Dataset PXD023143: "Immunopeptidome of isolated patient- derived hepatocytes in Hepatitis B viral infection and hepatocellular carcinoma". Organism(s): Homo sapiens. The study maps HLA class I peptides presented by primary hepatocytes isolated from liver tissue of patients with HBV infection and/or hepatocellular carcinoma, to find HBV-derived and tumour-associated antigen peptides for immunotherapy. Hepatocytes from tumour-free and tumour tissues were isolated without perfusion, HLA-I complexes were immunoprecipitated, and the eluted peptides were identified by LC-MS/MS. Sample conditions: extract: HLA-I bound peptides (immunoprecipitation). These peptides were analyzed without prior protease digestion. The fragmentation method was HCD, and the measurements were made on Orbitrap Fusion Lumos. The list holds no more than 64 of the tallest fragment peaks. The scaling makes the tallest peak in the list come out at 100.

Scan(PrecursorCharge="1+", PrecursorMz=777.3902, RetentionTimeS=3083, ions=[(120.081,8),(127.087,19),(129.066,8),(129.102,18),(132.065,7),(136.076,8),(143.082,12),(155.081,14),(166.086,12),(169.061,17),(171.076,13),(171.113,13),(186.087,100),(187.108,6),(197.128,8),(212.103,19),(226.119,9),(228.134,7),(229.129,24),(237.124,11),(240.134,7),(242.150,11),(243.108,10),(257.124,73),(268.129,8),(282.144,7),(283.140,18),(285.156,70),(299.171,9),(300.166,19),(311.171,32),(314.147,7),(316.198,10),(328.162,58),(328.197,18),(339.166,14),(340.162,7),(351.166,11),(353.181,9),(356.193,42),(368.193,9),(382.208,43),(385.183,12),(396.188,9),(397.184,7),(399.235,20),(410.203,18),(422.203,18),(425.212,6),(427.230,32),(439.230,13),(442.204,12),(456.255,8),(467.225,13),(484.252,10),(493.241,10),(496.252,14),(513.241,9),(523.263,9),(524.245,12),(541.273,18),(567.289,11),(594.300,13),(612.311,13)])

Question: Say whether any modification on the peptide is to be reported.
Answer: No, none.

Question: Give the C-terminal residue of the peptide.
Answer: F = phenylalanine.

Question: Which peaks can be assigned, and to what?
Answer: [(166.09, "y1"), (237.12, "y2"), (351.17, "y4"), (422.20, "y5"), (493.24, "y6"), (186.09, "b2"), (285.16, "b3"), (356.19, "b4"), (427.23, "b5"), (484.25, "b6"), (541.27, "b7"), (612.31, "b8"), (339.17, "b4-NH3"), (410.20, "b5-NH3"), (467.23, "b6-NH3"), (523.26, "b7-H2O"), (524.25, "b7-NH3"), (594.30, "b8-H2O"), (328.20, "a4"), (399.24, "a5"), (456.26, "a6"), (242.15, "int(VAA)"), (257.12, "int(AAGG)"), (299.17, "int(QVA)"), (120.08, "imm F")]

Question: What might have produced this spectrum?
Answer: GQVAAGGAF
Match confidence: high, 99%

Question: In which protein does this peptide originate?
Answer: Transcription factor Sp3 (SP3, Q02447), residues 498 to 506.

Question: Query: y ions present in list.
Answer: y1, y2, y4, y5 and y6.